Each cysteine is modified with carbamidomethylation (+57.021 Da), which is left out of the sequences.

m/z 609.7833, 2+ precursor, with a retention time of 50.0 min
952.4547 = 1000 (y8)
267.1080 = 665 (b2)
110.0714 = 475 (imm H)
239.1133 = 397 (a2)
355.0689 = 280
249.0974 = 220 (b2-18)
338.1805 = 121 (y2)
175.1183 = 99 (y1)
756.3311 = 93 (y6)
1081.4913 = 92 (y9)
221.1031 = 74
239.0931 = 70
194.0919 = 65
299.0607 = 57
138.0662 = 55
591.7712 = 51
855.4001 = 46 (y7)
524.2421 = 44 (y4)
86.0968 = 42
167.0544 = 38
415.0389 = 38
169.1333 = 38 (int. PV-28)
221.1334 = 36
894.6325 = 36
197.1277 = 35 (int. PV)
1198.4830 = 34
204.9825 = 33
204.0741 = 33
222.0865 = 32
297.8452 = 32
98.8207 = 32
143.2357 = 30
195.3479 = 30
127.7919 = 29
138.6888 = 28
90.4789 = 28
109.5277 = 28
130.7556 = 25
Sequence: HEPVTMGEYR
Probability: 0.99
Formula: C52H79N15O17S; Theoretical neutral mass: 1217.5499 Da; Error: +1.8 ppm; Explained intensity: 73%; Bonds covered: 7 of 9; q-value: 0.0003; Observed mass: 1217.552 Da; Order not shown by the fragments: T5-M6, G7-E8

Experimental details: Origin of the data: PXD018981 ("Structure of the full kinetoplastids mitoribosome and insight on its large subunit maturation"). Species listed for the study: Leishmania tarentolae and Trypanosoma cruzi cruzi. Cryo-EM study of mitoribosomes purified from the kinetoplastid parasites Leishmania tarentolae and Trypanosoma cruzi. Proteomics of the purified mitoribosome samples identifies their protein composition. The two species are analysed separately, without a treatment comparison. Proteolysis was carried out with trypsin. Mass spectrometer used: Q Exactive.